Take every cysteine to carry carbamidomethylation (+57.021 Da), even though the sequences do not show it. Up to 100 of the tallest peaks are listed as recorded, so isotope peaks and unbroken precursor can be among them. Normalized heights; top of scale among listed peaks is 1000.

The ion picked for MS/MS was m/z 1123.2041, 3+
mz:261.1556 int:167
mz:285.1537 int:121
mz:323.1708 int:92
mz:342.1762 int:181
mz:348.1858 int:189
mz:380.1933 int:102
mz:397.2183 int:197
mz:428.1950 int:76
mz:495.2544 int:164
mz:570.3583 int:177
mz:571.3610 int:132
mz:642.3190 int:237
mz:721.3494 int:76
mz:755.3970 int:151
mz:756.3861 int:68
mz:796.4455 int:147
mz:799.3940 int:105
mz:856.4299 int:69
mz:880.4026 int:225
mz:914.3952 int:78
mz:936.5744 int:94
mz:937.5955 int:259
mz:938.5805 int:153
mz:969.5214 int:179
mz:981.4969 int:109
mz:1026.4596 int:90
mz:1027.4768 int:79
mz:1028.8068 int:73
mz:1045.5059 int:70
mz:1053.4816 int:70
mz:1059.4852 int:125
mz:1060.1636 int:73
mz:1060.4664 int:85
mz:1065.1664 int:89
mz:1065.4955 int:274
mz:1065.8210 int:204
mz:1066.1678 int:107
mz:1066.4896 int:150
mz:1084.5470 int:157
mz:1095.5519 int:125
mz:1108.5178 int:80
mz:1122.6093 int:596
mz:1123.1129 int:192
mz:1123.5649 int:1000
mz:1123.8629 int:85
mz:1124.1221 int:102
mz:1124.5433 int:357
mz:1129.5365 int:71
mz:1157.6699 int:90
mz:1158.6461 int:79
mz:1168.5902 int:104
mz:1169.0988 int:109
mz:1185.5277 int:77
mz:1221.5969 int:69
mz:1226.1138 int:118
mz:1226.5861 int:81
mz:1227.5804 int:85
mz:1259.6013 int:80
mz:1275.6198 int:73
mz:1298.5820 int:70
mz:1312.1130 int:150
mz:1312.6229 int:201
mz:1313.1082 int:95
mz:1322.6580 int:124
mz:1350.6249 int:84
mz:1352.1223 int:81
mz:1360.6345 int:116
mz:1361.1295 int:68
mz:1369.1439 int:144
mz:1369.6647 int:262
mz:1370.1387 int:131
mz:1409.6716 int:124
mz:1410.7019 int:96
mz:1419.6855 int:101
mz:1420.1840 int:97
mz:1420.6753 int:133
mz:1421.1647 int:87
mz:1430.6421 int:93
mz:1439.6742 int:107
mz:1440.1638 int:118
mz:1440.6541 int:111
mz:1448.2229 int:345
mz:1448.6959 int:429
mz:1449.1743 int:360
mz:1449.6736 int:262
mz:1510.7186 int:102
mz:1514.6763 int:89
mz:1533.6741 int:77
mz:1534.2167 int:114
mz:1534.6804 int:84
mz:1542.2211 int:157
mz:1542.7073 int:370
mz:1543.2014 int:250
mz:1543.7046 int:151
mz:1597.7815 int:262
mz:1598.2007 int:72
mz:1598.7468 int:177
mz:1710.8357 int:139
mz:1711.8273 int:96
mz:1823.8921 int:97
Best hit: GVQGMGTNGDDFVEHLISTSTHDTILFFSNK [firm]
Explained intensity: 35% | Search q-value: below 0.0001 | Protein: DNA gyrase subunit A (gyrA, A0ABM5M3A3) | Position in protein: 533-563 | Order not fixed by the main ion series: G1-Q3, M5-G6, G9-D10, F12-V13, E14-L16, S18-T19, T24-I25, N30-K31
Interpreted peaks:
261.1556  y2
285.1537  b3
342.1762  b4
348.1858  y3
380.1933  EHL internal
495.2544  y4
642.3190  y5
755.3970  y6
799.3940  y14 2+
969.5214  y8
1045.5059  y18 2+
1065.4955  b21-NH3 2+
1084.5470  y9
1168.5902  y20 2+
1169.0988  y20 2+ isotope
1221.5969  y10
1226.1138  y21 2+
1298.5820  b25-NH3 2+
1312.1130  y23 2+
1312.6229  y23 2+ isotope
1322.6580  y11
1360.6345  y24-NH3 2+
1361.1295  y24-NH3 2+ isotope
1369.1439  y24 2+
1409.6716  y12
1410.7019  y25-H2O 2+
1419.6855  y25 2+
1420.1840  y25 2+ isotope
1420.6753  y25 2+ 2nd isotope
1421.1647  y25 2+ 3rd isotope
1439.6742  y26-NH3 2+
1440.1638  y26-NH3 2+ isotope
1440.6541  y26-NH3 2+ 2nd isotope
1510.7186  b28 2+
1533.6741  y28-NH3 2+
1542.2211  y28 2+
1597.7815  y14
1710.8357  y15
1711.8273  y15 isotope

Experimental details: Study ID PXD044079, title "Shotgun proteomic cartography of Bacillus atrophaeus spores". The sample derives from Bacillus atrophaeus ATCC 9372. Shotgun proteomics was used to catalogue the proteome of Bacillus atrophaeus spores, a biological indicator used to test decontamination procedures. Four spore protein samples were analysed. Recorded for this sample: strain: ATCC 9372; material: spores; extract: SDS-PAGE single band, trypsin digest. enzyme=trypsin. Tandem mass spectra were obtained on Q Exactive HF.